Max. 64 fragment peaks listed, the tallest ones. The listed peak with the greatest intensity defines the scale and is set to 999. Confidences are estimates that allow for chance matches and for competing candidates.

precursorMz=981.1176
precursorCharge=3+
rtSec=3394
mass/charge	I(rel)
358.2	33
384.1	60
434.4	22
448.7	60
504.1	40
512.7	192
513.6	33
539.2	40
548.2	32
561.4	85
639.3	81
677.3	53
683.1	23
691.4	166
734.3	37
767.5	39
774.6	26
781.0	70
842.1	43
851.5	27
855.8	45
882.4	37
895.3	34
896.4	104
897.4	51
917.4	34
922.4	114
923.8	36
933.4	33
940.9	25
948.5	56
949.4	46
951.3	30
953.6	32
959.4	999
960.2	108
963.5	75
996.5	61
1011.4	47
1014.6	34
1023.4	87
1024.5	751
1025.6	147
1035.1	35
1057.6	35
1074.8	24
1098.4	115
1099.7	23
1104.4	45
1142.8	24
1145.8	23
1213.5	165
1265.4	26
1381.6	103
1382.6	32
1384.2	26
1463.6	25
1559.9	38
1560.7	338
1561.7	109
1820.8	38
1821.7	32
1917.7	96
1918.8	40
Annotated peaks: 548.2 y5; 734.3 y6 +W; 1011.4 y8 +NY; 1098.4 y9 +S; 1213.5 y10 +N(deam); 1463.6 y12 +SY; 1560.7 y13 +P; 781.0 y13^2; 1820.8 y15 +PY; 1917.7 y16 +P; 959.4 y16^2; 358.2 b2 +(tmt)-AG; 639.3 b5 +GSH; 767.5 b6 +Q; 384.1 b6^2; 896.4 b7 +E; 448.7 b7^2; 1024.5 b8 +Q; 512.7 b8^2; 561.4 b9^2 +P; 1381.6 b11 +PY; 691.4 b11^2; 922.4 b15^2; 1384.2 b23^2; 996.5 a8; 1023.4 y17^2 or b17^2; 1025.6 b8 M+1; 1382.6 b11 M+1; 1561.7 y13 M+1; 1821.7 y15 M+1; 1918.8 y16 M+1
Plausible peptides:
- (tmt)-AGGSHQEQPPYPSYN(deam)SNYWNSTAR (prob. 95%)
Mods: a TMT 6/10/11-plex tag on the N-terminus and deamidation on N15
Formula: C126[13C]4H182N35[15N]O43
Theoretical neutral mass: 2940.3266 Da
Explained intensity: 77%
Backbone bonds with an ion: 14 of 23
Source protein: BAG family molecular chaperone regulator 4 (BAG4, O95429)
Neutral mass: 2940.331 Da

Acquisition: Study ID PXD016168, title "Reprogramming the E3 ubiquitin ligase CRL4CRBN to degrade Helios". Sample: Homo sapiens. Experimental condition: run type: fraction series; strain: Jurkat; material: cells; health: T-cell acute lymphoblastic leukemia cell line; time: 4 hours; tmt channels: vehicle (DMSO) x3, ALV1 1 µM, ALV2 1 µM; fraction: 6. Proteolytic enzyme: trypsin. Acquired on Orbitrap Fusion Lumos with CID. Fragments were measured at unit resolution, so match them within 0.5 m/z.